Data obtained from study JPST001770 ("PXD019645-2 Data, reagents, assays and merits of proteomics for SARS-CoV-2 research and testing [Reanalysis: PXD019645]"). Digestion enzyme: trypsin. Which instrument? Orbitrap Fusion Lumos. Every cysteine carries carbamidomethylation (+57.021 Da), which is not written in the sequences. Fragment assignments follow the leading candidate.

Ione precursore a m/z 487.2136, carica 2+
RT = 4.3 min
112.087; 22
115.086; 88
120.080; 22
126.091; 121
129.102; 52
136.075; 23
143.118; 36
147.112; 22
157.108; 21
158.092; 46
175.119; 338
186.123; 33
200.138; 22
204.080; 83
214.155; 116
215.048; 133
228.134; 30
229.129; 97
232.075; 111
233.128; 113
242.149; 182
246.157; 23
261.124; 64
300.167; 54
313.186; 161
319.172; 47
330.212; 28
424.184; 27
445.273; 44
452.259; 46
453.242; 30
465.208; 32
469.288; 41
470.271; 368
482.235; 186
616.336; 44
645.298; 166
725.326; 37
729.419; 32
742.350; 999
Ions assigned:
mz,ion
175.12,y1
319.17,y3
482.24,y4
645.30,y5
742.35,y6
232.08,b2
157.11,y1-H2O
158.09,y1-NH3
465.21,y4-NH3
725.33,y6-NH3
204.08,a2
233.13,internal PY-CO
261.12,internal PY
424.18,internal PYY
112.09,immonium R-NH3
136.08,immonium Y
Shortlist:
  ACPYYGSR (prob. 99%)
Calculated mass: 972.4124 Da
Precursor error: +0.3 ppm
Explained intensity: 56%
Bond coverage: 5 of 7
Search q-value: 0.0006
Order not fixed by the main ion series: A1-C2, G6-S7